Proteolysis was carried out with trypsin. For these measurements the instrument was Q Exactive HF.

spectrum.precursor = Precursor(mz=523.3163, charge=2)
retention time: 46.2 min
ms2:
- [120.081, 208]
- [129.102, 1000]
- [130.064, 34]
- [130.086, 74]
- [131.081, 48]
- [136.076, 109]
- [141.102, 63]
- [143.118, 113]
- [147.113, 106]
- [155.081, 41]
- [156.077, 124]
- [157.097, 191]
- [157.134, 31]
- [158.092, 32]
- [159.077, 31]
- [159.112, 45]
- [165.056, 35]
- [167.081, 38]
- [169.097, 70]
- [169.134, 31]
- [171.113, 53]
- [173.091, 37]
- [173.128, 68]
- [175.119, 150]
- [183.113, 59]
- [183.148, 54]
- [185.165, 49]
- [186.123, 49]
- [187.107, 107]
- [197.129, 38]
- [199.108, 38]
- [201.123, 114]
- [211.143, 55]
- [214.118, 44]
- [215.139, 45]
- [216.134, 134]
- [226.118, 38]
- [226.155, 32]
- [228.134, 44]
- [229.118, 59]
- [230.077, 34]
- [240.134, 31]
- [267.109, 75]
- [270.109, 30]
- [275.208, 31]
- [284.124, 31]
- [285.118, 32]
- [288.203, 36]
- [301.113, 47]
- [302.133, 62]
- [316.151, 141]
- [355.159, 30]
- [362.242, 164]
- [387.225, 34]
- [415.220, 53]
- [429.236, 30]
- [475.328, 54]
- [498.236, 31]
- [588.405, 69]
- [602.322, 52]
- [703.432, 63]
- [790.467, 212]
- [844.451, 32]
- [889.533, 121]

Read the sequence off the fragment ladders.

The precursor's neutral mass is 1044.618 Da, given m/z 523.3163 and charge 2+.

y ladder (C-terminus first), start = water + proton (19.018):
y1 147.113: +128.095 = K
y2 275.208: +128.095 = K
y3 362.242: +87.034 = S
y4 475.328: +113.086 = L/I
y5 588.405: +113.077 = L/I
y6 703.432: +115.027 = D
y7 790.467: +87.035 = S
y8 889.533: +99.066 = V
The gap from the last y ion to the whole peptide (MH+) is 156.09, which corresponds to a gap that fits R, or G + V (order open)

These singly charged ions give only part of the sequence: [156.09]VSDLLSKK. L is written for L/I.

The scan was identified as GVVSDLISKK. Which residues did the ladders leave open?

The gap of 156.09 is GV, calculated 156.090.
Peptide mass: 1044.618 Da (calculated).

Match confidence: 99%
Fragment annotation:
- 147.113: y(1)
- 275.208: y(2)
- 362.242: y(3)
- 475.328: y(4)
- 588.405: y(5)
- 703.432: y(6)
- 790.467: y(7)
- 889.533: y(8)
- 157.097: b(2)
- 130.086: y(1)-NH3
- 387.225: y(7)-NH3++
- 129.102: a(2)
- 159.112: internal VS-CO
- 169.097: internal VS-H2O
- 173.128: internal IS-CO
- 183.113: internal IS-H2O
- 187.107: internal VS
- 201.123: internal IS
- 216.134: internal SK
- 229.118: internal DL
- 284.124: internal VSD-H2O
- 302.133: internal VSD
- 316.151: internal SDL
- 415.220: internal VSDL
- 429.236: internal SDLI